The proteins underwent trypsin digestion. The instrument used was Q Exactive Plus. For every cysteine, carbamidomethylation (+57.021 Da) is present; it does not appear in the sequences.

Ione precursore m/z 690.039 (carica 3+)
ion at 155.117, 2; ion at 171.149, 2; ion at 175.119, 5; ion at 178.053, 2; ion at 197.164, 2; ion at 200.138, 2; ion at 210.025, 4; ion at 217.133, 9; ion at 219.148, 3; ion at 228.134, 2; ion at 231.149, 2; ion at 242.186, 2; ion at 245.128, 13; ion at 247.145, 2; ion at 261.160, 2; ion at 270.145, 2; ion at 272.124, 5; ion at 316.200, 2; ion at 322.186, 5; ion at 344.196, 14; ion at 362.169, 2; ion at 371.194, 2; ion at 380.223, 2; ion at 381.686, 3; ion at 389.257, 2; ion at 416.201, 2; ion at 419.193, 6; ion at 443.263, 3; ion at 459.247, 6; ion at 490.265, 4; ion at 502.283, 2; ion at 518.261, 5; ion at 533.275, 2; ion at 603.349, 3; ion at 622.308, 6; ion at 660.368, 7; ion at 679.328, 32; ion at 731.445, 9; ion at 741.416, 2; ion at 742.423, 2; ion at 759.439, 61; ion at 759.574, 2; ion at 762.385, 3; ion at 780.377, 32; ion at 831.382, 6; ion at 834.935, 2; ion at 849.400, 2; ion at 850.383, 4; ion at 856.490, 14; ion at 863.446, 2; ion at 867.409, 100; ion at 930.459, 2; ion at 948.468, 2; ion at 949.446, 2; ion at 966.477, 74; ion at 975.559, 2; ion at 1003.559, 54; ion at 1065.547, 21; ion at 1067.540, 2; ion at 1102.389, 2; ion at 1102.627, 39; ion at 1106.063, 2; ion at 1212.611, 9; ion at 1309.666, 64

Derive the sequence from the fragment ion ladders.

Precursor neutral mass is 2067.095 Da (m/z 690.039, charge state 3+).

From the C-terminus, the y series, with water plus one proton (19.018) as its origin:
y1 175.119: +156.101 = R
y2 322.186: +147.067 = F
y3 459.247: +137.061 = H
y4 622.308: +163.061 = Y
y5 679.328: +57.020 = G
y6 780.377: +101.049 = T
y7 867.409: +87.032 = S
y8 966.477: +99.068 = V
y9 1065.547: +99.070 = V
y10 1212.611: +147.064 = F
y11 1309.666: +97.055 = P
From the last y ion to the intact peptide (MH+): 758.44 = a gap, left open

The b ladder begins at 1.007 (a proton) and is read from the N-terminus:
b2 242.186: +241.179 = a gap consistent with K + L/I
b3 389.257: +147.071 = F
b5 603.349: +214.092 = a gap consistent with D + V
b6 660.368: +57.019 = G
b7 759.439: +99.071 = V
b8 856.490: +97.051 = P
b9 1003.559: +147.069 = F
b10 1102.627: +99.068 = V

What the steps support is [241.179]F[214.092]GVPFVVSTGYHFR; they leave the rest open.

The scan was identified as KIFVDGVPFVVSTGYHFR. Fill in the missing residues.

KI weighs 241.179, for the gap of 241.179.
VD weighs 214.095, for the gap of 214.092.
Its calculated mass is 2067.094 Da, and the precursor gives 2067.095.

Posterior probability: 0.99
Fragment annotation: 175.119: y1, 322.186: y2, 459.247: y3, 622.308: y4, 679.328: y5, 780.377: y6, 867.409: y7, 966.477: y8, 1065.547: y9, 533.275: y9++, 1212.611: y10, 1309.666: y11, 242.186: b2, 389.257: b3, 603.349: b5, 660.368: b6, 759.439: b7, 380.223: b7++, 856.490: b8, 1003.559: b9, 502.283: b9++, 1102.627: b10, 381.686: y6-H2O++, 849.400: y7-H2O, 850.383: y7-NH3, 948.468: y8-H2O, 949.446: y8-NH3, 731.445: a7, 975.559: a9, 217.133: internal PF-CO, 219.148: internal FV-CO, 245.128: internal PF, 247.145: internal FV, 261.160: internal IF, 272.124: internal VDG, 344.196: internal VPF, 362.169: internal FVD, 371.194: internal VDGV, 419.193: internal FVDG, 443.263: internal VPFV